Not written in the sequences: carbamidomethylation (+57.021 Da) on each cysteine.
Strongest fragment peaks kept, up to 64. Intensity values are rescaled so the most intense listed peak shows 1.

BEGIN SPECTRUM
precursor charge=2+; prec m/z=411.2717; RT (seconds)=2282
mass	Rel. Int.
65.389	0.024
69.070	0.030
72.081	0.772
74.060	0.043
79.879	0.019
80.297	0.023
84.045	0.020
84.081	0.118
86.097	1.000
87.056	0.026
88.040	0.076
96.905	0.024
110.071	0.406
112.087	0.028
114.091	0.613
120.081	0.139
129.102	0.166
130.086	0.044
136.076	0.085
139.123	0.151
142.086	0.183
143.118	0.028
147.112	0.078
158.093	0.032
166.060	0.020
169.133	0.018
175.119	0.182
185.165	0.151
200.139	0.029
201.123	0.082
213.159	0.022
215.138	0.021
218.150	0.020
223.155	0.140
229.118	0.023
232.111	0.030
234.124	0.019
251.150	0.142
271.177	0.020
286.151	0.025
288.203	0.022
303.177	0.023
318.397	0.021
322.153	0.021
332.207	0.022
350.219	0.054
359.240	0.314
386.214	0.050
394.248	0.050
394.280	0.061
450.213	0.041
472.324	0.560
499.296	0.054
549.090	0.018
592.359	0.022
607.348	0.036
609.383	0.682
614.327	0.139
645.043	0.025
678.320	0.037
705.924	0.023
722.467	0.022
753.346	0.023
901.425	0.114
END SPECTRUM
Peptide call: IVHALIR
Assignment confidence: 85%
Other possibilities: n/a
Elemental formula: C38H68N12O8
Mass error: +0.7 ppm
Share of listed intensity explained: 53%
Bonds covered: 4 of 6
Source protein: Nucleolar pre-ribosomal-associated protein 1 (A0A3Q0KQS6)
Protein positions: 1054-1060
Species: Schistosoma mansoni
Observed mass: 820.529 Da
Order taken from the database: I1-V2, A4-L5
Fragment matches: 86.10 immonium L/I, 72.08 immonium V, 609.38 y(5), 472.32 y(4), 110.07 immonium H, 175.12 y(1), 185.17 a(2), 350.22 b(3), 158.09 y(1)-NH3, 112.09 immonium R-NH3, 592.36 y(5)-NH3, 288.20 y(2), 213.16 b(2), 332.21 b(3)-H2O, 271.18 y(2)-NH3

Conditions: This one is from Schistosoma mansoni. Experimental condition: material: esophageal fragment; time: adult, 45 days after mouse infection. The proteins were cleaved with trypsin.